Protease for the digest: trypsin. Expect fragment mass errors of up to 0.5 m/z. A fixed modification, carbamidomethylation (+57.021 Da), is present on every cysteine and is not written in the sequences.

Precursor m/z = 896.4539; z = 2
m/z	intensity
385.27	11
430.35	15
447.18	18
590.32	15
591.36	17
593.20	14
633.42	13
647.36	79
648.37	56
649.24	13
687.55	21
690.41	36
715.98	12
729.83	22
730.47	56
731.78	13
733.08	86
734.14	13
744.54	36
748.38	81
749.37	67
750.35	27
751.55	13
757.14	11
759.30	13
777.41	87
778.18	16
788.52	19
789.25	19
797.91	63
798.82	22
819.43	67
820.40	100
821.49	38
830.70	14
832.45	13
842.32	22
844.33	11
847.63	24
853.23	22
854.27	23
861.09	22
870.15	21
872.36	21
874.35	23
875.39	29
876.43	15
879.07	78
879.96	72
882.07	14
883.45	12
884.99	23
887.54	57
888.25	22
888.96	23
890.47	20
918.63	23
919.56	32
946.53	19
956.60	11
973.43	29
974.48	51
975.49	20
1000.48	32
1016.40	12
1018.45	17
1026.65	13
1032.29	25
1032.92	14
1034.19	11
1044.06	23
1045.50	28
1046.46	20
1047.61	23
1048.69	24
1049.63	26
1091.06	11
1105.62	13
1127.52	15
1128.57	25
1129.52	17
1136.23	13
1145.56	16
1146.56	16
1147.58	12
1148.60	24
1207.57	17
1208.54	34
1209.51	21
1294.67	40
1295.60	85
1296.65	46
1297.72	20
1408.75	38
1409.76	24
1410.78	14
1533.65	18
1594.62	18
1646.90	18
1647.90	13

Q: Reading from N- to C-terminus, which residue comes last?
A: Lysine (K)

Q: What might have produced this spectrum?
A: VVGELSCEVATGCGLLK
Probability correct: 99%

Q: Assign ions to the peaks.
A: 385.27 (b4+) | 430.35 (y4+) | 590.32 (y5+) | 647.36 (y6+) | 748.38 (y7+) | 819.43 (y8+) | 874.35 (b8+) | 887.54 (precursor-H2O++) | 918.63 (y9+) | 973.43 (b9+) | 1047.61 (y10+) | 1127.52 (b11-H2O+) | 1145.56 (b11+) | 1207.57 (y11+) | 1294.67 (y12+)